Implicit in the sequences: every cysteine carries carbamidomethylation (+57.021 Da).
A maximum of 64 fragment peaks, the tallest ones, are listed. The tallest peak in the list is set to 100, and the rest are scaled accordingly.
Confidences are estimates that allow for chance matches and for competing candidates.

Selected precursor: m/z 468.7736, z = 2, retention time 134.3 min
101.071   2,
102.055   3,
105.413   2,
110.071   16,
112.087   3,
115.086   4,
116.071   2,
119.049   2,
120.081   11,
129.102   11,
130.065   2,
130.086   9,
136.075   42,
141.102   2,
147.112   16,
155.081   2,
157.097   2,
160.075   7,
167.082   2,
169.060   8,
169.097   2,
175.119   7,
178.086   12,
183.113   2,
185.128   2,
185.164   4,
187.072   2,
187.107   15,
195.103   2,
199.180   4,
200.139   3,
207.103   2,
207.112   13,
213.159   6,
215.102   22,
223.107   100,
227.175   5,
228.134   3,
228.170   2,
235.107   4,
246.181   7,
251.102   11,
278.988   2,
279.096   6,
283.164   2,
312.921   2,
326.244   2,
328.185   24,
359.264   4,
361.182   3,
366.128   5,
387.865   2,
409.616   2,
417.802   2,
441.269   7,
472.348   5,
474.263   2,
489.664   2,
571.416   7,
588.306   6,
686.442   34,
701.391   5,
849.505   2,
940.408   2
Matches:
  SYDVLLVK - 99%
Chemical formula: C44H73N9O13
Monoisotopic mass: 935.5328 Da
Mass error: -0.1 ppm
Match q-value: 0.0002
Precursor neutral mass: 935.533 Da
Order not shown by the fragments: none
Ions assigned: y1-H2O at 129.102 | y1-NH3 at 130.086 | immonium Y at 136.075 | y1 at 147.112 | int VL-CO at 185.164 | int DV-CO at 187.107 | int LL-CO at 199.180 | int VL at 213.159 | int DV at 215.102 | a2 at 223.107 | int LL at 227.175 | y2-H2O at 228.170 | y2 at 246.181 | b2 at 251.102 | int YD at 279.096 | int VLL at 326.244 | int DVL at 328.185 | y3 at 359.264 | b3 at 366.128 | int DVLL at 441.269 | y4 at 472.348 | y5 at 571.416 | y6 at 686.442 | y7 at 849.505
Probable second peptide in the scan: SFINLADR, charge 2, m/z 468.25; its peaks: y1 at 175.119 | b2 at 235.107 | y3 at 361.182 | y4 at 474.263 | y5 at 588.306 | y6 at 701.391

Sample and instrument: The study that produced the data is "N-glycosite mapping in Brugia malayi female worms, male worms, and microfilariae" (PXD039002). Organism(s): Brugia malayi. Sample details: material: whole worms; time: adult male; treatment: PNGase F deglycosylation in 18O water; extract: total tryptic peptides (no enrichment). The peptides result from digestion with trypsin. Spectrometer: Q Exactive.